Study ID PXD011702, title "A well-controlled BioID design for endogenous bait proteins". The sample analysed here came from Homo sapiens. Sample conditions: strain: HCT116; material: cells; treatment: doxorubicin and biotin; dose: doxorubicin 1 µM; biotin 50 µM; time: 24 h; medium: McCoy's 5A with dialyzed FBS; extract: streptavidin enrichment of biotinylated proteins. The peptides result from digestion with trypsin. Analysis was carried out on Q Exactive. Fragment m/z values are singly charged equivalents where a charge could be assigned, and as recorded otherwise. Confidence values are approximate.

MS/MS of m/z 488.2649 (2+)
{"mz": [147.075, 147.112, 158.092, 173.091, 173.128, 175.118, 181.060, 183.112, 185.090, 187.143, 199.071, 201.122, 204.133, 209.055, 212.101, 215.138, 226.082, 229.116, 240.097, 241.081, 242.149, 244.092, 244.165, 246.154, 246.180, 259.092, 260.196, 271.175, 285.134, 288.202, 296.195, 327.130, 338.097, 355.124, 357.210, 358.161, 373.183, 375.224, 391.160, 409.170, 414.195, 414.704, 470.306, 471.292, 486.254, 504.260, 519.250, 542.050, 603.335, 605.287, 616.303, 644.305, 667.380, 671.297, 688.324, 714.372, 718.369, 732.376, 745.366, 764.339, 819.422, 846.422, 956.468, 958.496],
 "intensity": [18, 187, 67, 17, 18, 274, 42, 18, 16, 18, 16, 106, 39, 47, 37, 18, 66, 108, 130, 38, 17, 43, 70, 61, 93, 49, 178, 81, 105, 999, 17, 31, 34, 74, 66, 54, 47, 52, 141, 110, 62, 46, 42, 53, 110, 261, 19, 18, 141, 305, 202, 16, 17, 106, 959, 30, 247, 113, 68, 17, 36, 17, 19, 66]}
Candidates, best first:
  RSEVTDLR [very strong]
Formula: C39H70N14O15 | Mass error: +0.8 ppm | Share of listed intensity explained: 47% | Source protein: Keratin, type I cytoskeletal 19 (KRT19, P08727) | Neutral mass: 974.515 Da | Cleavage: one end was not made by the enzyme
Marked peaks: y1 (175.118); y2 (288.202); y5 (603.335); y6 (732.376); y7 (819.422); b3 (373.183); b6 (688.324); y1-NH3 (158.092); y2-NH3 (271.175); y6-H2O (714.372); b6-NH3 (671.297); int VT-CO (173.128); int VT-H2O (183.112); int VT (201.122); int EV (229.116)